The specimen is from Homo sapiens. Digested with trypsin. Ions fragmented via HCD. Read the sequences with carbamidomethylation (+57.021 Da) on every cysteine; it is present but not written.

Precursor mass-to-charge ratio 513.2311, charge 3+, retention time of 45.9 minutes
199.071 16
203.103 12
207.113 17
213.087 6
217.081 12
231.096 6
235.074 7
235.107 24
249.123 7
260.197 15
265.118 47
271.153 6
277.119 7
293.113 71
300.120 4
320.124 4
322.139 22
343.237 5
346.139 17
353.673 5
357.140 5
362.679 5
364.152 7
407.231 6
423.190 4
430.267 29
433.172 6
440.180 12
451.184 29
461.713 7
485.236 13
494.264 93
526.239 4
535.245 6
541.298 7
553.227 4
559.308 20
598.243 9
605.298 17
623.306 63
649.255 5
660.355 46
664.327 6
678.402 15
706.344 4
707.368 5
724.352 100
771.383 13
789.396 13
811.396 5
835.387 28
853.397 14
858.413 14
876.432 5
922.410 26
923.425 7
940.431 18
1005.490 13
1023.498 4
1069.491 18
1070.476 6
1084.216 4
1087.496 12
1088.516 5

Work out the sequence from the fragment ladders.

In neutral form, the 3+ precursor at m/z 513.2311 has a mass of 1536.671 Da.

Stepping through the y ions from the C-terminus, beginning from water plus a proton (19.018):
y2 260.197: +241.179 = a gap that fits K + L/I (order open)
y3 407.231: +147.034 = M(+15.99)
y4 494.264: +87.033 = S
y5 623.306: +129.042 = E
y6 724.352: +101.046 = T
y7 853.397: +129.045 = E
y8 940.431: +87.034 = S
y9 1087.496: +147.065 = F
Interval from the last y ion to the full peptide (MH+): 450.18 = an open gap

We read the b series from the N-terminus, starting from a proton (1.007):
b 322.139: +321.132 = an open gap
b 451.184: +129.045 = E

These singly charged ions give only part of the sequence: <gap 321.132>EFSETESM[Oxidation]<gap 241.179>.

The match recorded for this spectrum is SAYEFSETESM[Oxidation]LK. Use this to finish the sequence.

321.132: SAY, 321.132 by calculation
241.179: LK, 241.179 by calculation
Total: 1536.665 Da calculated, 1536.671 Da from the precursor.

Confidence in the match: 0.99
Identified fragments: 199.071 internal SE-H2O | 203.103 internal ET-CO | 207.113 internal AY-CO | 213.087 internal ET-H2O | 217.081 internal SE | 231.096 internal ET | 235.074 internal SM[Oxidation] | 235.107 internal AY | 249.123 internal EF-CO | 260.197 y2 | 265.118 internal YE-CO | 277.119 internal EF | 293.113 internal YE | 322.139 b3 | 346.139 internal AYE-H2O | 353.673 y6-H2O 2+ | 362.679 y6 2+ | 364.152 internal AYE | 407.231 y3 | 430.267 y4-CH4SO | 433.172 b4-H2O | 440.180 internal YEF | 451.184 b4 | 461.713 y8-H2O 2+ | 494.264 y4 | 535.245 y9-H2O 2+ | 559.308 y5-CH4SO | 605.298 y5-H2O | 623.306 y5 | 660.355 y6-CH4SO | 706.344 y6-H2O | 724.352 y6 | 789.396 y7-CH4SO | 835.387 y7-H2O | 853.397 y7 | 876.432 y8-CH4SO | 922.410 y8-H2O | 940.431 y8 | 1023.498 y9-CH4SO | 1069.491 y9-H2O | 1070.476 y9-NH3 | 1087.496 y9